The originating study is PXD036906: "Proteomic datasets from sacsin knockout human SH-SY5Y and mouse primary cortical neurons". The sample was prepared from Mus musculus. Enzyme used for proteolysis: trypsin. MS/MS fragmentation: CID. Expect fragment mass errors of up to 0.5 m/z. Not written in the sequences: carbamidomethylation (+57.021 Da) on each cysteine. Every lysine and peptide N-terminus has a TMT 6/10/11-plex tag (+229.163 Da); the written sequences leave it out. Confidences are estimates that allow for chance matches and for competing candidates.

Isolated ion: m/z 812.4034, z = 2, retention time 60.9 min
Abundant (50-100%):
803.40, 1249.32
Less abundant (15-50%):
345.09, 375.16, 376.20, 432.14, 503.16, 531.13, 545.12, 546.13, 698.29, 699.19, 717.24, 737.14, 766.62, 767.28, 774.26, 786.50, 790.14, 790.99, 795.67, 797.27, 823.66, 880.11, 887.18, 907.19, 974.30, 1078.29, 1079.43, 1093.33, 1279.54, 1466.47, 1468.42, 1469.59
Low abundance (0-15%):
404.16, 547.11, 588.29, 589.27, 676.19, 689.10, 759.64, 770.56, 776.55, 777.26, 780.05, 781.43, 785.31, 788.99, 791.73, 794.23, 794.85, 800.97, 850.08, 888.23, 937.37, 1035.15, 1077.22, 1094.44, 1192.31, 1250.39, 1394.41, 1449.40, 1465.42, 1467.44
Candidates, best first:
#1 DSVWGLSCDTVR, secure, 99%
Chemical formula: C66[13C]4H111N18[15N]O23S; Theoretical neutral mass: 1622.7925 Da; Backbone bonds with an ion: 9 of 11; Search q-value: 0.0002; Protein match: Afadin- and alpha-actinin-binding protein (Ssx2ip, Q8VC66); Residues: 325-336
Peak assignments: 803.40: parent-H2O++; 1249.32: b9; 1093.33: y9; 1279.54: y11; 699.19: b4-H2O; 717.24: b4; 375.16: y3; 907.19: y8; 531.13: b3; 774.26: b5; 345.09: b1; 432.14: b2; 737.14: y6; 974.30: b7; 503.16: a3; 1192.31: y10; 1250.39: b9 isotope; 1094.44: y9 isotope; 1449.40: b11; 404.16: a2